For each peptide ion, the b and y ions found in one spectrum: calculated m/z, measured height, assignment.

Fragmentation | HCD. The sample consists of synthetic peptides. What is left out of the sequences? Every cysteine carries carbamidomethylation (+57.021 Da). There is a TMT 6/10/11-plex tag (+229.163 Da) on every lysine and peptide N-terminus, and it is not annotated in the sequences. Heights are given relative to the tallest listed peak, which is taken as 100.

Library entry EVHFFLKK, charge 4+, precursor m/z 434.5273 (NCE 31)
298.174 ... 42 "b_3^2"
359.213 ... 21 "b_1"
367.270 ... 18 "y_2^2"
371.708 ... 12 "b_4^2"
376.276 ... 8 "y_1"
423.812 ... 51 "y_3^2"
426.609 ... 6 "y_6^3"
445.242 ... 4 "b_5^2"
453.944 ... 1 "b_7^3"
458.281 ... 53 "b_2"
459.632 ... 3 "y_7^3"
497.347 ... 100 "y_4^2"
570.881 ... 80 "y_5^2"
595.340 ... 34 "b_3"
639.410 ... 2 "y_6^2"
742.409 ... 2 "b_4"

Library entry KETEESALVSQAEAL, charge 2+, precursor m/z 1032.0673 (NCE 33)
132.102 ... 3 "y_1"
203.139 ... 4 "y_2"
403.219 ... 1 "y_4"
531.277 ... 1 "y_5"
587.428 ... 3 "b_1"
617.340 ... 63 "b_7^2"
618.309 ... 1 "y_6"
673.882 ... 100 "b_8^2"
716.471 ... 3 "b_2"
723.416 ... 67 "b_9^2"
766.932 ... 25 "b_10^2"
830.462 ... 2 "y_8"
830.962 ... 23 "b_11^2"
866.480 ... 24 "b_12^2"
931.001 ... 23 "b_13^2"
946.561 ... 3 "b_4"
966.520 ... 8 "b_14^2"
1075.604 ... 4 "b_5"
1162.636 ... 4 "b_6"
1233.673 ... 10 "b_7"
1346.757 ... 14 "b_8"
1445.825 ... 9 "b_9"
1532.857 ... 2 "b_10"

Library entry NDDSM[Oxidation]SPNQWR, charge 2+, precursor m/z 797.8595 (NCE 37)
175.119 ... 48 "y_1"
344.213 ... 23 "b_1"
361.198 ... 13 "y_2"
459.240 ... 55 "b_2"
489.257 ... 8 "y_3"
574.267 ... 100 "b_3"
603.300 ... 3 "y_4"
661.299 ... 25 "b_4"
700.353 ... 55 "y_5"
787.385 ... 26 "y_6"
808.334 ... 9 "b_5"
895.366 ... 14 "b_6"
1021.452 ... 10 "y_8"
1106.462 ... 3 "b_8"
1136.479 ... 5 "y_9"
1234.521 ... 4 "b_9"
1251.506 ... 1 "y_10"
1420.600 ... 2 "b_10"

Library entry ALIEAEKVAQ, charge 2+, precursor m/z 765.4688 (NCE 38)
301.207 ... 89 "b_1"
414.291 ... 100 "b_2"
527.375 ... 45 "b_3"
607.381 ... 89 "b_7^2"
656.418 ... 76 "b_4"
656.916 ... 65 "b_8^2"
674.440 ... 33 "y_4"
692.434 ... 77 "b_9^2"
727.455 ... 37 "b_5"
856.498 ... 45 "b_6"
874.520 ... 46 "y_6"
1003.562 ... 39 "y_7"
1116.646 ... 32 "y_8"
1229.730 ... 29 "y_9"

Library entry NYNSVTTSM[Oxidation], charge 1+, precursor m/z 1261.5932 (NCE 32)
166.053 ... 3 "y_1"
253.085 ... 5 "y_2"
344.213 ... 31 "b_1"
354.133 ... 3 "y_3"
507.276 ... 27 "b_2"
621.319 ... 51 "b_3"
708.351 ... 98 "b_4"
807.420 ... 100 "b_5"
908.468 ... 73 "b_6"
1009.515 ... 44 "b_7"
1096.547 ... 26 "b_8"

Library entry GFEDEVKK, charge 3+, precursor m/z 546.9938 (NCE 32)
287.192 ... 5 "b_1"
367.270 ... 7 "y_2^2"
376.276 ... 11 "y_1"
416.805 ... 31 "y_3^2"
434.260 ... 4 "b_2"
481.326 ... 100 "y_4^2"
538.839 ... 16 "y_5^2"
563.303 ... 11 "b_3"
603.361 ... 8 "y_6^2"
632.353 ... 15 "b_7^2"
676.895 ... 9 "y_7^2"
678.330 ... 60 "b_4"
733.534 ... 4 "y_2"
807.372 ... 16 "b_5"

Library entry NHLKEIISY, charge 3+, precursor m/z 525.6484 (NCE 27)
182.081 ... 25 "y_1"
241.140 ... 4 "b_2^2"
269.113 ... 32 "y_2"
297.682 ... 3 "b_3^2"
344.213 ... 2 "b_1"
382.197 ... 3 "y_3"
476.311 ... 13 "b_4^2"
481.272 ... 12 "b_2"
495.281 ... 1 "y_4"
540.832 ... 52 "b_5^2"
597.374 ... 100 "b_6^2"
653.916 ... 75 "b_7^2"
697.432 ... 22 "b_8^2"
981.582 ... 5 "y_6"

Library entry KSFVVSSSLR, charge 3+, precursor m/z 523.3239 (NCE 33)
175.119 ... 100 "y_1"
288.203 ... 7 "y_2"
294.218 ... 30 "b_1^2"
337.734 ... 26 "b_2^2"
375.235 ... 4 "y_3"
411.268 ... 70 "b_3^2"
460.802 ... 77 "b_4^2"
462.267 ... 8 "y_4"
510.336 ... 64 "b_5^2"
549.299 ... 35 "y_5"
553.852 ... 39 "b_6^2"
587.428 ... 3 "b_1"
597.368 ... 37 "b_7^2"
640.884 ... 57 "b_8^2"
648.367 ... 37 "y_6"
697.426 ... 14 "b_9^2"
747.436 ... 22 "y_7"
821.529 ... 3 "b_3"
894.504 ... 7 "y_8"
920.597 ... 2 "b_4"
981.536 ... 15 "y_9"
1019.665 ... 1 "b_5"

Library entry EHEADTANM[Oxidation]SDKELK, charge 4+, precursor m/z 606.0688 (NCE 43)
248.639 ... 45 "b_2^2"
313.161 ... 96 "b_3^2"
348.679 ... 47 "b_4^2"
359.213 ... 54 "b_1"
376.276 ... 39 "y_1"
406.193 ... 99 "b_5^2"
456.717 ... 16 "b_6^2"
488.334 ... 64 "y_4^2"
489.360 ... 27 "y_2"
492.235 ... 4 "b_7^2"
496.272 ... 100 "b_2"
545.847 ... 22 "y_5^2"
549.257 ... 2 "b_8^2"
589.363 ... 47 "y_6^2"
618.402 ... 14 "y_3"
625.314 ... 27 "b_3"
662.881 ... 4 "y_7^2"
696.351 ... 14 "b_4"
719.902 ... 6 "y_8^2"
755.421 ... 2 "y_9^2"
811.378 ... 24 "b_5"
912.426 ... 4 "b_6"
983.463 ... 2 "b_7"

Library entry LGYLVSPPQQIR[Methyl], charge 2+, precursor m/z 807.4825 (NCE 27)
189.135 ... 40 "y_1"
343.254 ... 58 "b_1"
400.276 ... 21 "b_2"
563.339 ... 51 "b_3"
655.389 ... 6 "y_5"
676.423 ... 52 "b_4"
752.441 ... 62 "y_6"
775.492 ... 100 "b_5"
839.473 ... 75 "y_7"
862.524 ... 88 "b_6"
938.542 ... 40 "y_8"
1051.626 ... 23 "y_9"
1184.688 ... 5 "b_9"
1214.689 ... 7 "y_10"
1271.711 ... 32 "y_11"
1425.830 ... 8 "b_11"

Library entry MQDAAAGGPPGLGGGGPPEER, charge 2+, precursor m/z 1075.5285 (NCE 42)
175.119 ... 32 "y_1"
304.162 ... 26 "y_2"
361.211 ... 39 "b_1"
433.204 ... 1 "y_3"
489.269 ... 21 "b_2"
530.257 ... 5 "y_4"
604.296 ... 100 "b_3"
627.310 ... 18 "y_5"
675.333 ... 40 "b_4"
684.331 ... 7 "y_6"
741.353 ... 4 "y_7"
746.370 ... 32 "b_5"
798.374 ... 5 "y_8"
817.408 ... 14 "b_6"
855.396 ... 9 "y_9"
874.429 ... 16 "b_7"
931.451 ... 22 "b_8"
968.480 ... 4 "y_10"
1025.501 ... 4 "y_11"
1028.503 ... 2 "b_9"
1122.554 ... 6 "y_12"
1182.578 ... 2 "b_11"
1219.607 ... 9 "y_13"
1276.628 ... 4 "y_14"
1333.650 ... 8 "y_15"
1404.687 ... 5 "y_16"
1475.724 ... 4 "y_17"
1546.761 ... 9 "y_18"

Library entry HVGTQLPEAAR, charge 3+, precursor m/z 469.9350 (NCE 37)
175.119 ... 20 "y_1"
184.118 ... 2 "b_1^2"
233.652 ... 4 "b_2^2"
246.156 ... 3 "y_2"
262.163 ... 14 "b_3^2"
272.148 ... 19 "y_5^2"
312.687 ... 9 "b_4^2"
317.193 ... 21 "y_3"
367.229 ... 42 "b_1"
376.716 ... 16 "b_5^2"
446.236 ... 17 "y_4"
466.298 ... 16 "b_2"
523.319 ... 12 "b_3"
543.289 ... 100 "y_5"
624.367 ... 17 "b_4"
656.373 ... 12 "y_6"
752.425 ... 14 "b_5"
784.431 ... 3 "y_7"
865.509 ... 2 "b_6"